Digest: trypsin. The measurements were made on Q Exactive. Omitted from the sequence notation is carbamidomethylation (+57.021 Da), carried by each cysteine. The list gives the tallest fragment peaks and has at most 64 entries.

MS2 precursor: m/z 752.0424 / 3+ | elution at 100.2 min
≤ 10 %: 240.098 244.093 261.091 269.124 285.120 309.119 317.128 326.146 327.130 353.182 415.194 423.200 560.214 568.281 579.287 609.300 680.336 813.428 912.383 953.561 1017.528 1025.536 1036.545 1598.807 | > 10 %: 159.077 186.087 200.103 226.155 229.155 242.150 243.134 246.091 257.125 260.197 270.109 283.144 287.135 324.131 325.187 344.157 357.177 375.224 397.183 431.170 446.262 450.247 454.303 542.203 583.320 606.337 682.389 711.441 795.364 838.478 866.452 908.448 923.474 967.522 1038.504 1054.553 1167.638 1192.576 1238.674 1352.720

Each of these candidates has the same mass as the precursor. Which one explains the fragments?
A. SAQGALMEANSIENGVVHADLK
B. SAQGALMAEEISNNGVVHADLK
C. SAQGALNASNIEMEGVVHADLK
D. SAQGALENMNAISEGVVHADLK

Candidate D: SAQGALENMNAISEGVVHADLK. Matched fragment ions of the b and y series: 10 for A, 10 for B, 11 for C and 15 for D.

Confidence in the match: 99%
Peak annotations: {"y(2)": 260.197, "y(3)": 375.224, "y(4)": 446.262, "y(5)": 583.320, "y(6)": 682.389, "y(8)": 838.478, "y(9)": 967.522, "y(10)": 1054.553, "y(11)": 1167.638, "y(12)": 1238.674, "y(13)": 1352.720, "b(2)": 159.077, "b(3)": 287.135, "b(4)": 344.157, "b(5)": 415.194, "y(10)-H2O": 1036.545, "b(3)-H2O": 269.124, "b(3)-NH3": 270.109, "b(4)-H2O": 326.146, "b(4)-NH3": 327.130, "b(5)-H2O": 397.183, "int. QG": 186.087, "int. AQ": 200.103, "int. GAL": 242.150, "int. LE": 243.134, "int. EN": 244.093, "int. NM": 246.091, "int. AQG": 257.125, "int. MNA": 317.128, "int. HAD": 324.131, "int. LEN": 357.177, "int. VHAD": 423.200, "int. NMNA": 431.170}
Another precursor seems to contribute: FYGPDGPYGVFAGR, charge 2, m/z 751.86; its peaks: y(4) 450.247, y(6) 606.337, y(8) 866.452, y(9) 923.474, y(10) 1038.504, y(12) 1192.576